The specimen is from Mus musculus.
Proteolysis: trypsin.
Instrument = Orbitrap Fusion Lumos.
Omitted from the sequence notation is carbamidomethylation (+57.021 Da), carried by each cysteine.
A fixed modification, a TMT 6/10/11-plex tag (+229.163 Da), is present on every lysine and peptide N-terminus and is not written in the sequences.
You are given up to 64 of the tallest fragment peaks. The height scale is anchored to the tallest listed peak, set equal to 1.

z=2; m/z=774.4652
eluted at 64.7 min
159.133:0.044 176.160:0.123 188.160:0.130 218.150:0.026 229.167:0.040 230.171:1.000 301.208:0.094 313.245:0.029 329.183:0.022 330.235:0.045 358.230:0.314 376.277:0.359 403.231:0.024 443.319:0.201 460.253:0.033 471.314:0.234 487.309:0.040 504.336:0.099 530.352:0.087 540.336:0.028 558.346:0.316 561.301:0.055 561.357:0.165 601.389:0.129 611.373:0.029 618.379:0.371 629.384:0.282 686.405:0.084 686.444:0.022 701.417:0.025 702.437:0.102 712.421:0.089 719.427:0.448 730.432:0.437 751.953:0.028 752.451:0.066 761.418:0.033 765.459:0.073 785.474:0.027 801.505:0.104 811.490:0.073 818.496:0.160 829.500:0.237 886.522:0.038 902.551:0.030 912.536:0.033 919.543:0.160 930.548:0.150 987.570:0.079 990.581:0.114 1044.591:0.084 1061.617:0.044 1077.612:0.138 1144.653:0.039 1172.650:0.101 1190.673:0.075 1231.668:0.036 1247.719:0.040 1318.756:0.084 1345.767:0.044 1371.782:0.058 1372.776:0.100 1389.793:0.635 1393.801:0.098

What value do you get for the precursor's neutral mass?
1546.916 Da, where the mass equals 2 times (m/z − 1.00728).

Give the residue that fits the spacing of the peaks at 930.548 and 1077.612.
The distance between the peaks is 147.064, which fits the residue mass of phenylalanine (F), 147.068.

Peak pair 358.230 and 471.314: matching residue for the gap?
A gap of 113.084 fits leucine or isoleucine (L/I), residue mass 113.084.

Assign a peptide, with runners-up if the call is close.
QLFLEPSQK
Certainty: 95%

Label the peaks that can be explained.
230.171 (whole tag) | 330.235 (a1) | 358.230 (b1) | 376.277 (y1) | 443.319 (a2) | 471.314 (b2) | 487.309 (y2-NH3) | 504.336 (y2) | 618.379 (b3) | 765.459 (prec-H2O++) | 912.536 (y6-H2O) | 930.548 (y6) | 1044.591 (b7) | 1077.612 (y7) | 1144.653 (a8) | 1172.650 (b8)

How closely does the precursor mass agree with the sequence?
Calculated m/z 774.4635 implies an error of +2.2 ppm.

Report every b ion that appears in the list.
b1, b2, b3, b7 and b8.

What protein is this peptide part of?
Pentatricopeptide repeat-containing protein 1, mitochondrial (Ptcd1, Q8C2E4), residues 384 to 392; number of other genes with the same peptide: 1.